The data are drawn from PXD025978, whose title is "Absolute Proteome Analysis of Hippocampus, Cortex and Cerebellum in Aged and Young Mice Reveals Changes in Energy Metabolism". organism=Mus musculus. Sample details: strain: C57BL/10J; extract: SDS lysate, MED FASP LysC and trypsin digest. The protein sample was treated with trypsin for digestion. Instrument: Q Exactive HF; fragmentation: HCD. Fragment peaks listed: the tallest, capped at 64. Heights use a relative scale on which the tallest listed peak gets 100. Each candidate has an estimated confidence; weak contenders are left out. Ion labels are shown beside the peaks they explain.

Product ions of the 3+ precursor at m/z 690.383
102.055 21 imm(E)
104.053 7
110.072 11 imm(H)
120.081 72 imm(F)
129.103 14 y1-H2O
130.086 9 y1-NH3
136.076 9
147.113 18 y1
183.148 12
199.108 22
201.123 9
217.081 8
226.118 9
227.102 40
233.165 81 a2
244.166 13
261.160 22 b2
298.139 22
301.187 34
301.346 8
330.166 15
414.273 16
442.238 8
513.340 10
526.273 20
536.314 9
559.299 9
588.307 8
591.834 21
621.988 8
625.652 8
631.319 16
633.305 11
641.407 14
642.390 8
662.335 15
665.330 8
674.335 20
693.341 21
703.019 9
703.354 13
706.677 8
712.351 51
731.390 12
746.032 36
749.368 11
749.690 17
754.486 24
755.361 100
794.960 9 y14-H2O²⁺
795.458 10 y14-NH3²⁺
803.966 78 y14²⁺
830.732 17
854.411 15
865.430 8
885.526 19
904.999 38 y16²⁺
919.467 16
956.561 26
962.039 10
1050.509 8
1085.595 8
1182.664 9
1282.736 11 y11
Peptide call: FLSDPQVHTVLVERSTLK [0.60]; another sequence or form [0.40]